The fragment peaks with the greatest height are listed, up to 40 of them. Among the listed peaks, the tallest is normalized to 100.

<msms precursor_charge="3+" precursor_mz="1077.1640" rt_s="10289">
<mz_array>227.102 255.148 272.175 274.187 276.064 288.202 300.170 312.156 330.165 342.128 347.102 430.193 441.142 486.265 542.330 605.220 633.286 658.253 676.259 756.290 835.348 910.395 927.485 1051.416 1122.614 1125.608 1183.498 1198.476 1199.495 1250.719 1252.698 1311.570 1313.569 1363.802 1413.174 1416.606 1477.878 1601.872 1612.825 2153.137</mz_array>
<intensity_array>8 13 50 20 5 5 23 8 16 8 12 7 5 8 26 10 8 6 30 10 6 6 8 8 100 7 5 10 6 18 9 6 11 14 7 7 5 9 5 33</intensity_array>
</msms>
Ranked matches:
  WIVPEDYNHVQAEVTHLFSESDADQDGK (0.60)
Neutral mass: 3228.470 Da
Peaks accounted for: 272.175: a2; 300.170: b2; 312.156: internal EVT-H2O; 330.165: internal EVT; 342.128: internal PED; 430.193: y4-NH3; 633.286: y6; 756.290: internal PEDYNH; 835.348: y8; 1051.416: y10; 1198.476: y11; 1311.570: y12

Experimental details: The sample was prepared from Schistosoma mansoni. Sample details: material: male posterior third (back end); time: adult, 45 days after mouse infection; sex: male. Proteins were cut into peptides with trypsin.